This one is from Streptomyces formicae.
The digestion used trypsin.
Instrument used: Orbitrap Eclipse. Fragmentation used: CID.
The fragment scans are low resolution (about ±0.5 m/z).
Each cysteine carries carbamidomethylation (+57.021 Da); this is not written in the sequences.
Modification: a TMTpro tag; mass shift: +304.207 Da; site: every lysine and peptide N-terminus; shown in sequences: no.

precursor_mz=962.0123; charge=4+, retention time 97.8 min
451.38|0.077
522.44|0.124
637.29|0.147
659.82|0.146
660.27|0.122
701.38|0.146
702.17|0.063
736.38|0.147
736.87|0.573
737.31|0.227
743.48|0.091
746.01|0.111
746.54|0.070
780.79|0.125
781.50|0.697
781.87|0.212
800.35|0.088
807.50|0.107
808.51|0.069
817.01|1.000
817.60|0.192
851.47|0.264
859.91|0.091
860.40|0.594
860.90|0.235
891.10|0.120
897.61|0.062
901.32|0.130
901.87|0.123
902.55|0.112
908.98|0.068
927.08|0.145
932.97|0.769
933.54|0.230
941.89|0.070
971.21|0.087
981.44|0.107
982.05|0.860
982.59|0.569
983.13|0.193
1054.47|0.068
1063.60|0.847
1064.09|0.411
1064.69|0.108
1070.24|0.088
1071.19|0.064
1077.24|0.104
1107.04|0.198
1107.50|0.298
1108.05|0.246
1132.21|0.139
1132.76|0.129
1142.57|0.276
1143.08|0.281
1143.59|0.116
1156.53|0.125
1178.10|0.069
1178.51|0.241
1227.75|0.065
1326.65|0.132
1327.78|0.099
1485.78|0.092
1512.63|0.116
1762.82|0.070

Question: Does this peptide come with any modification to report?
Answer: No.

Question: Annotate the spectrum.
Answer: y1 +K 451.38, y2 +A 522.44, y3 +D 637.29, y4 +V 736.38, y5 +A 807.50, y8 +YGE 1156.53, y11 +TDI 1485.78, y11++ 743.48, y16++ 982.05, y17++ +Y 1063.60, y18++ +S 1107.50, y19++ +A 1143.08, y20++ +A 1178.51, b8 1132.76, b12++ 746.01, b13++ +A 781.50, b14++ +A 817.01, b15++ +S 860.40, b16++ +Y 941.89, y17-H2O++ 1054.47, b16-H2O++ 932.97, y5 M+1 808.51

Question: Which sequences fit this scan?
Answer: ITGQVVTEDATAAASYPAPVITDIYGEAVDAK
Estimated probability: 0.99

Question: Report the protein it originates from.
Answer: Uncharacterized protein (KY5_6405c, A0A291QIZ3), residues 146 to 177.

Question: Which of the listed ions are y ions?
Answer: y1, y2, y3, y4, y5, y8, y11, y16, y17, y18, y19 and y20.

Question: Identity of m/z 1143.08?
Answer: The peak at m/z 1143.08 belongs to y19++, i.e. the last 19 residues (ASYPAPVITDIYGEAVDAK), charge 2+.

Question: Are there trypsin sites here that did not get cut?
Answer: None were missed.